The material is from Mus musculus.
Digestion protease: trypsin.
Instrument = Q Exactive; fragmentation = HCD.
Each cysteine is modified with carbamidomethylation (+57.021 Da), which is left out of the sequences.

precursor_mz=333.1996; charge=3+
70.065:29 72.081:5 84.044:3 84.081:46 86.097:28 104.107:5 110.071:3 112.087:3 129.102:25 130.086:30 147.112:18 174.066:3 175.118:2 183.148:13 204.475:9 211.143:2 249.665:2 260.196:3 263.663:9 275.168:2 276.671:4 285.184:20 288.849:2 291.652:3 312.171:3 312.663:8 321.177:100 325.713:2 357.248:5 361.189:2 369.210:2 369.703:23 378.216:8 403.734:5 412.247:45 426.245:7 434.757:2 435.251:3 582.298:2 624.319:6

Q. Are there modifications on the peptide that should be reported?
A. No modifications to list.

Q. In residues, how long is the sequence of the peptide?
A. Number of residues: 8.

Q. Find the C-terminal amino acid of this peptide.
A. Lysine (K).

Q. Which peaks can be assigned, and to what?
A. y1 +K = 147.112 | y2 +I = 260.196 | y3 +P = 357.248 | b4++ = 263.663 | b5++ +D = 321.177 | b6++ +P = 369.703 | b7++ +I = 426.245 | y1-H2O = 129.102 | y1-NH3 = 130.086 | b5-NH3 = 624.319 | b5-H2O++ = 312.171 | b5-NH3++ = 312.663 | b6-NH3++ = 361.189 | internal-PI-CO = 183.148 | internal-PI = 211.143 | Imm-P = 70.065 | Imm-V = 72.081 | Imm-K-NH3 = 84.081 | Imm-L/I = 86.097 | Imm-R-NH3 = 112.087

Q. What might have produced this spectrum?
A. RVNRDPIK
Confidence: 98%

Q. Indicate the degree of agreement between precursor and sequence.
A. Calculated m/z 333.2016 implies an error of -5.9 ppm.

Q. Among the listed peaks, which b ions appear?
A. b4, b5, b6 and b7.

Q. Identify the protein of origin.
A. Titin (Ttn, A2ASS6), residues 18154 to 18161.